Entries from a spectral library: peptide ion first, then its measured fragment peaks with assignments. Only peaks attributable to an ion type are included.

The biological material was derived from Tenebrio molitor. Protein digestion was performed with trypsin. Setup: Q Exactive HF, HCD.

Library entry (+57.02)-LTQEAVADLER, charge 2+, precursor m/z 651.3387
1131.5635 = 29 "y10"
1030.5150 = 41 "y9"
1013.4961 = 14 "y9-NH3"
902.4567 = 43 "y8"
773.4142 = 31 "y7"
702.3787 = 16 "y6"
603.3098 = 26 "y5"
532.2707 = 10 "y4"
529.2632 = 5 "b4"
506.7538 = 6 "y9-H2O(2+)"
417.2436 = 21 "y3"
272.1594 = 11 "b2"
254.1493 = 11 "b2-H2O"
244.1653 = 14 "a2"
175.1187 = 31 "y1"
143.1177 = 100 "a1"
Est. probability: 85%

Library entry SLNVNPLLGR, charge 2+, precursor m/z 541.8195
882.5165 = 53 "y8"
768.4771 = 35 "y7"
669.4048 = 76 "y6"
652.3738 = 7 "y6-NH3"
555.3616 = 94 "y5"
414.2364 = 9 "b4"
315.1667 = 36 "b3"
232.1409 = 13 "y2"
201.1233 = 47 "b2"
183.1126 = 9 "b2-H2O"
175.1189 = 23 "y1"
173.1285 = 100 "a2"
Est. probability: 99%